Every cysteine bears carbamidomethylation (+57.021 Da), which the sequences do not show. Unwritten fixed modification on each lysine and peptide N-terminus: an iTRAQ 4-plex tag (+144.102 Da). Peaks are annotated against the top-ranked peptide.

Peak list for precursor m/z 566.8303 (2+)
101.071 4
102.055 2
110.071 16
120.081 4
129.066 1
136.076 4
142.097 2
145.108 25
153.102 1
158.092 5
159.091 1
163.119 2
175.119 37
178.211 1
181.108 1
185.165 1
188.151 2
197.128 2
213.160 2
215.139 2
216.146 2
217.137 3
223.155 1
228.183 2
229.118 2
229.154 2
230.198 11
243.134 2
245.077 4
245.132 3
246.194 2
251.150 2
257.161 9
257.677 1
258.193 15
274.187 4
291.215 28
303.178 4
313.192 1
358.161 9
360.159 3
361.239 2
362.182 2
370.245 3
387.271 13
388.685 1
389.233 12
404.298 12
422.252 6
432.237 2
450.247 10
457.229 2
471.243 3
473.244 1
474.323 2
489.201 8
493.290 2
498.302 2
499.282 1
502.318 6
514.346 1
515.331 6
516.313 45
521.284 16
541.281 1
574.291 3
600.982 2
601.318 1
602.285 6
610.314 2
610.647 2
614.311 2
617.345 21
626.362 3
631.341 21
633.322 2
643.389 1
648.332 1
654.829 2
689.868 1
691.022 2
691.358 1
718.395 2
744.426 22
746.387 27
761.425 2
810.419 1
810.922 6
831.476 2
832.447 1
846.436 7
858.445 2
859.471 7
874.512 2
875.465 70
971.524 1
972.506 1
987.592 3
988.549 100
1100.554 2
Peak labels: {"y7+": 875.465, "y4+": 516.313, "y1+": 175.119, "b5+": 746.387, "cleaved tag": 145.108, "y6+": 744.426, "y5+": 631.341, "b4+": 617.345, "b1+": 258.193, "y3+": 387.271, "b2+": 389.233, "a1+": 230.198, "internal IDE": 358.161, "y2-NH3+": 257.161, "internal MIDE": 489.201, "b6+": 859.471, "b3+": 502.318, "y1-NH3+": 158.092, "internal DE": 245.077, "y2+": 274.187, "internal MI": 245.132, "internal MI-CO": 217.137, "internal IDEI": 471.243, "y3-NH3+": 370.245, "internal MID": 360.159, "internal EI": 243.134, "a5+": 718.395, "y4-H2O+": 498.302, "a3+": 474.323, "y5-NH3+": 614.311, "internal EI-CO": 215.139, "y7-NH3+": 858.445, "a6+": 831.476, "internal IV": 213.160, "immonium E": 102.055, "internal DEIV": 457.229, "a2+": 361.239, "internal ID": 229.118, "y4-NH3+": 499.282, "internal IV-CO": 185.165}
Interpretation: LMIDEIVR
Reliability: 0.99
PTMs: only the fixed ones
Molecular formula: C47[13C]3H89N12[15N]O14S
Monoisotopic mass: 1131.6444 Da
Precursor error: +1.5 ppm
Cleavages seen: 7 of 7
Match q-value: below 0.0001
From protein: Meiosis-specific nuclear structural protein 1 (Mns1, Q61884)
Protein positions: 214-221
Precursor neutral mass: 1131.646 Da
Residues whose order the peaks leave open: none

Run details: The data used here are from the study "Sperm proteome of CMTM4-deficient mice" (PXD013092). Derived from Mus musculus. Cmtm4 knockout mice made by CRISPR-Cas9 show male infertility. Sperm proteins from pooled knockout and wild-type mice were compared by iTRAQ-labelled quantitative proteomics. Experimental condition: material: sperm; itraq mix: Cmtm4 knockout and wild type. Cleavage enzyme: trypsin. MS/MS acquired on Q Exactive.